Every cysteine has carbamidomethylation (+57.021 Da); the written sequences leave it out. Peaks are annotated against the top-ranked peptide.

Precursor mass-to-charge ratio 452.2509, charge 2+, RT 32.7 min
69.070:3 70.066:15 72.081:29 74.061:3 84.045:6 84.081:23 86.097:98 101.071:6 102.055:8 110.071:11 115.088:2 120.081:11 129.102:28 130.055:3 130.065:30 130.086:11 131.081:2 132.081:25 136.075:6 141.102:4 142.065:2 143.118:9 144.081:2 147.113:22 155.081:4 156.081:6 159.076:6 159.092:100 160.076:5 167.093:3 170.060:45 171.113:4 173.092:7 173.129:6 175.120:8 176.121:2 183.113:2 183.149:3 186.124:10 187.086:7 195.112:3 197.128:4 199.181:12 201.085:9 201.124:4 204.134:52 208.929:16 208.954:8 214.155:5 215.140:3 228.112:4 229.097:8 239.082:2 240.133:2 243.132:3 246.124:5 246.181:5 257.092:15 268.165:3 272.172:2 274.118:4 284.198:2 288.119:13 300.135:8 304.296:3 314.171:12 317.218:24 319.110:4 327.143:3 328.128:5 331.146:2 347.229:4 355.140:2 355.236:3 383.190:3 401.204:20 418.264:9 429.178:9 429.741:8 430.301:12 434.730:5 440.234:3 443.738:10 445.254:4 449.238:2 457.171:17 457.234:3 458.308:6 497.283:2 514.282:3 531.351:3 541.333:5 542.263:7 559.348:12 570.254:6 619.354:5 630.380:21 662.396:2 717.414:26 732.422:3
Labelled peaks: 147.113 y1 +K | 204.134 y2 +G | 317.218 y3 +I | 430.301 y4 +L | 559.348 y5 +E | 630.380 y6 +A | 717.414 y7 +S | 274.118 b2 +WS | 129.102 y1-H2O | 130.086 y1-NH3 | 186.124 y2-H2O | 541.333 y5-H2O | 327.143 b3-H2O | 246.124 a2 | 443.738 precursor-NH3++ | 284.198 LIG internal | 288.119 SAE internal | 314.171 AEL internal | 401.204 SAEL internal | 84.045 imm E-H2O | 84.081 imm K-NH3 | 86.097 imm L/I | 102.055 imm E | 159.092 imm W
Top hit: WSAELIGK
ID confidence: 99%
Mods: none
Molecular formula: C42H66N10O12
Precursor mass error: +1.2 ppm
Bond coverage: 7 of 7
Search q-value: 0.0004
Protein: Alpha-1,4 glucan phosphorylase (TGGT1_310670, S7UT34)
Position in protein: 429-436
Organism: Toxoplasma gondii
Stretches of unproven order: none

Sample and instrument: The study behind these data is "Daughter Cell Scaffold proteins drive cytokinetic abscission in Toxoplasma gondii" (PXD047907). The sample was taken from Toxoplasma gondii GT1. The sample: material: tachyzoites. Enzyme: trypsin. MS instrument: Q Exactive.